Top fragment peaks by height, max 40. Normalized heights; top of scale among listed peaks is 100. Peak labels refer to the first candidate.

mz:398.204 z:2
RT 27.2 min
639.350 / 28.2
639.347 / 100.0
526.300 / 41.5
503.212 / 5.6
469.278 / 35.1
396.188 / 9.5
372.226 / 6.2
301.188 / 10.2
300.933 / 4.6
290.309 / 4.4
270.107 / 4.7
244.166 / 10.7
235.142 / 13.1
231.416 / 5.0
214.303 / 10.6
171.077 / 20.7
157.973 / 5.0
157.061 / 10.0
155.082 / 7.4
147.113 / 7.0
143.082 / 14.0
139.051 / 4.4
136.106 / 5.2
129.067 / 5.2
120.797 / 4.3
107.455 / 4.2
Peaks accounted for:
147.113  y1 +K
244.166  y2 +P
301.188  y3 +G
469.278  y5 +AP
235.142  y5++
526.300  y6 +G
270.107  b3 +GDP
Candidate: GDPGAPGPK, 60% / GDPGPAGPK, 35%
Measured neutral mass: 794.393 Da

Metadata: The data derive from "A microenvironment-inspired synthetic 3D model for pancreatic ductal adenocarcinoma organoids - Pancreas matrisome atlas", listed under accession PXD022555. Sample source (organism): Mus musculus. Sample details: strain: C57BL/6; material: pancreas; health: normal; extract: extracellular matrix proteins. Proteolytic enzyme: trypsin. The spectra were recorded on Q Exactive HF-X.